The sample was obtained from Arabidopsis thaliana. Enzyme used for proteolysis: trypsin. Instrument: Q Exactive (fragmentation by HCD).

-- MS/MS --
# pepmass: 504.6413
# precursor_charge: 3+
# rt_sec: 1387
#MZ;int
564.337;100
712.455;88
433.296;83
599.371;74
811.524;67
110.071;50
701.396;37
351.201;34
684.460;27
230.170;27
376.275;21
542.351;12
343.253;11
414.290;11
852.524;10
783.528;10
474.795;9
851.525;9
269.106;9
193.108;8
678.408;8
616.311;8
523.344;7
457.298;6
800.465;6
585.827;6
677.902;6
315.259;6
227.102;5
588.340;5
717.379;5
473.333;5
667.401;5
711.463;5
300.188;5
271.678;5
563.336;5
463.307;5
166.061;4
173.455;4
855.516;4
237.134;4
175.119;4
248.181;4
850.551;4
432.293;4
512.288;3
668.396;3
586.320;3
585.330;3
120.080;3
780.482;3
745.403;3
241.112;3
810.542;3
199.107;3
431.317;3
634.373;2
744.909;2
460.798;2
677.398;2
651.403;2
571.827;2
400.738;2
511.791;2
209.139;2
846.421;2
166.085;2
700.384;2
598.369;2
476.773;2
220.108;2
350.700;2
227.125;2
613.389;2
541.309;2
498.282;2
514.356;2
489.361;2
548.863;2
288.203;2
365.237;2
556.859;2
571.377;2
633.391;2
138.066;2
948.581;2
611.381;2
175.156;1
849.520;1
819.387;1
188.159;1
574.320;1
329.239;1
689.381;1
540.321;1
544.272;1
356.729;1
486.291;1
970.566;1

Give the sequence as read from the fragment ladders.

Precursor neutral mass is 1510.902 Da (m/z 504.6413, charge state 3+).

y series, read from the C-terminus, beginning at water plus a proton (19.018):
y1 376.275: +357.257 = K(+229.16)
y2 433.296: +57.021 = G
y3 564.337: +131.041 = M
y4 701.396: +137.059 = H
y5 800.465: +99.069 = V
y7 970.566: +170.101 = possibly A + V, or G + L/I (order not shown)
Last y -> MH+ (whole peptide): 541.34 = a stretch that the mass alone does not identify

Starting from a proton (1.007), the b series reads from the N-terminus:
b1 343.253: +342.246 = L/I with the terminal +229.16
b2 414.290: +71.037 = A
b3 542.351: +128.061 = Q
b4 599.371: +57.020 = G
b5 712.455: +113.084 = L/I
b6 811.524: +99.069 = V
b7 948.581: +137.057 = H
From: last b ion; to: whole peptide (MH+ - H2O); difference: 545.32 = a stretch that the mass alone does not identify

[TMT6plex]-IAQGLVHMGK[TMT6plex] is the matched peptide, and its calculated mass is 1510.906 Da. The mass differences alone cannot distinguish L from I.

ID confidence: 0.99
Fragment assignments: y3 at 564.337; b5 at 712.455; y2 at 433.296; b4 at 599.371; b6 at 811.524; H immonium at 110.071; y4 at 701.396; y4²⁺ at 351.201; a5 at 684.460; tag ion at 230.170; y1 at 376.275; b3 at 542.351; b1 at 343.253; b2 at 414.290; a6 at 783.528; b7²⁺ at 474.795; int(HM) at 269.106; y5 at 800.465; a1 at 315.259; int(VH) at 237.134; y9²⁺ at 585.330; int(HM-CO) at 241.112; y5²⁺ at 400.738; int(VH-CO) at 209.139; y8-NH3²⁺ at 541.309; a3 at 514.356; a4 at 571.377; b7 at 948.581; y7 at 970.566